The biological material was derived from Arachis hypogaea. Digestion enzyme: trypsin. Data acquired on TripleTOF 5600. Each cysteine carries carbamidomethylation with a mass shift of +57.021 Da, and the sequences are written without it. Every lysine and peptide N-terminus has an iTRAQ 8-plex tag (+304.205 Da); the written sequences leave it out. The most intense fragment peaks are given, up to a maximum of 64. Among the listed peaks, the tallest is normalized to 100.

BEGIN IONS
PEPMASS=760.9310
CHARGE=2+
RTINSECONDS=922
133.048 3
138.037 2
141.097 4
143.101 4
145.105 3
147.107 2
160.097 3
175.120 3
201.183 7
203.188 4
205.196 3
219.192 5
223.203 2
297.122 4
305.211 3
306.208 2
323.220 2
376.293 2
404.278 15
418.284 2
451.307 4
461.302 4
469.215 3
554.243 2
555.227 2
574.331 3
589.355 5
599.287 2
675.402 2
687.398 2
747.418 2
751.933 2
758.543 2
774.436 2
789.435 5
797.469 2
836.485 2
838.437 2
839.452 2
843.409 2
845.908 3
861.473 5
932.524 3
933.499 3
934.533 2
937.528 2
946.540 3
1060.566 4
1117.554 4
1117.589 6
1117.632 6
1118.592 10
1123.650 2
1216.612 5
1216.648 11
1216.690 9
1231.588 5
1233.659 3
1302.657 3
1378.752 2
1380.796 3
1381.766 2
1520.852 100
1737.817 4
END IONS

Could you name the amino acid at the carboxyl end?
Arginine (R).

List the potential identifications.
1. VGQASSLSAQIR, 99%

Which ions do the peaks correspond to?
175.120 is y1, 574.331 is y5, 687.398 is y6, 774.436 is y7, 861.473 is y8, 932.524 is y9, 1060.566 is y10, 1117.589 is y11, 404.278 is b1, 461.302 is b2, 589.355 is b3, 747.418 is b5, 1233.659 is b10, 1216.648 is b10-NH3, 376.293 is a1, 751.933 is precursor-H2O++, 1520.852 is precursor, 305.211 is tag ion

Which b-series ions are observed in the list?
b1, b2, b3, b5 and b10.

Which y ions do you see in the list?
y1, y5, y6, y7, y8, y9, y10 and y11.